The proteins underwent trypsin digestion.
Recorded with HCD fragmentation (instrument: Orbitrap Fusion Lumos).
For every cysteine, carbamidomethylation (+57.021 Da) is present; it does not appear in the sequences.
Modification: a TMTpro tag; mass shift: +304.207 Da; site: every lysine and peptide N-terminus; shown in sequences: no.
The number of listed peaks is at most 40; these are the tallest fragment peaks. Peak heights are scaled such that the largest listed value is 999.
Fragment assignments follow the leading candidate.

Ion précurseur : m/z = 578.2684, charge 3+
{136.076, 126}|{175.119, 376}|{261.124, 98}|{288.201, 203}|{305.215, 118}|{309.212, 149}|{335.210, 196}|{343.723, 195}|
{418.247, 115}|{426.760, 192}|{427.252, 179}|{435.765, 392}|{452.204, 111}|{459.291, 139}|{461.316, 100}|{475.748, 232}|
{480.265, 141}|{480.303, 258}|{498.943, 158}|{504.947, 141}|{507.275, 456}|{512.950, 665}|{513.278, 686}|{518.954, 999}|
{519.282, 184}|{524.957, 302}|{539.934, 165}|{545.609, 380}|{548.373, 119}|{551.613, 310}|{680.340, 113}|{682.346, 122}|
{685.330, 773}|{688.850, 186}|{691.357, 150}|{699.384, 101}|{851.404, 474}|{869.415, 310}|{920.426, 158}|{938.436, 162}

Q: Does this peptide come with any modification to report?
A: Yes. Present: phosphorylation on S3 and phosphorylation on S5.

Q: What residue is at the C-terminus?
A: R = arginine.

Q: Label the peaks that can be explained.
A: 175.119 [y1 +R], 685.330 [y5], 461.316 [b1 +R], 309.212 [b2 2+ +R], 851.404 [y7-H3PO4], 343.723 [b3-H3PO4 2+], 475.748 [b5-H3PO4 2+], 545.609 [p-H3PO4 3+], 136.076 [imm(Y)], 305.215 [tag ion]

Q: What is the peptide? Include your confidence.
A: RRS(ph)PS(ph)PYYSR
Confidence in the match: 0.99

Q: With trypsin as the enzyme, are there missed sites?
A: 2, namely after R1 and R2.